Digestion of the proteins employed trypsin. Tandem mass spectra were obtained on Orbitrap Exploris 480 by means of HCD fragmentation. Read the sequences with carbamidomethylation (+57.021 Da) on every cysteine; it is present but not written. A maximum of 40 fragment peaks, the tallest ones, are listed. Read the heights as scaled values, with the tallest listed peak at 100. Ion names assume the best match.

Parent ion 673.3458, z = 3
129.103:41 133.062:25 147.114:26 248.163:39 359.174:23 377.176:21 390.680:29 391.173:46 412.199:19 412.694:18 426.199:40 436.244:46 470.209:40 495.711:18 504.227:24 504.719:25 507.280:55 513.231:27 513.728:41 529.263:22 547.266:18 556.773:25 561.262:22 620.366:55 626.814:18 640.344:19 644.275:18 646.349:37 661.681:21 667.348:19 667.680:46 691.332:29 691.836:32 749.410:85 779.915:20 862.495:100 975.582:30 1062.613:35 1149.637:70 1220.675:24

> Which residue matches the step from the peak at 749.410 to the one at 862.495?
The residue matching the gap of 113.085 is leucine or isoleucine (L/I), residue mass 113.084.

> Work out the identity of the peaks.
{"y1": 147.114, "y2": 248.163, "y4": 436.244, "y5": 507.280, "y6": 620.366, "y7": 749.410, "y8": 862.495, "y9": 975.582, "y10": 1062.613, "y11": 1149.637, "y12": 1220.675, "y1-H2O": 129.103, "b6-NH3": 644.275, "b7-H2O^2+": 390.680, "b7-NH3^2+": 391.173, "b8-H2O^2+": 426.199, "b9-NH3^2+": 470.209, "b10-H2O^2+": 513.231, "b10-NH3^2+": 513.728, "b12-NH3^2+": 626.814, "b13-NH3^2+": 691.332, "precursor-H2O^3+": 667.348, "precursor-NH3^3+": 667.680, "b13-NH3^2+ isotope": 691.836}

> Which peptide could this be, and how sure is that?
QGM[Oxidation]KAEHASSLLELASTTK 0.99

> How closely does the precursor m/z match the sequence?
The error is +0.3 ppm, given a calculated m/z of 673.3456.

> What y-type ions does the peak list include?
y1, y2, y4, y5, y6, y7, y8, y9, y10, y11 and y12.

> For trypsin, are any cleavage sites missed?
Cleavage did not occur after K4; the total is 1.

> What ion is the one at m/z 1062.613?
At m/z 1062.613 the ion is y10, which denotes the last 10 residues (SLLELASTTK), charge 1+.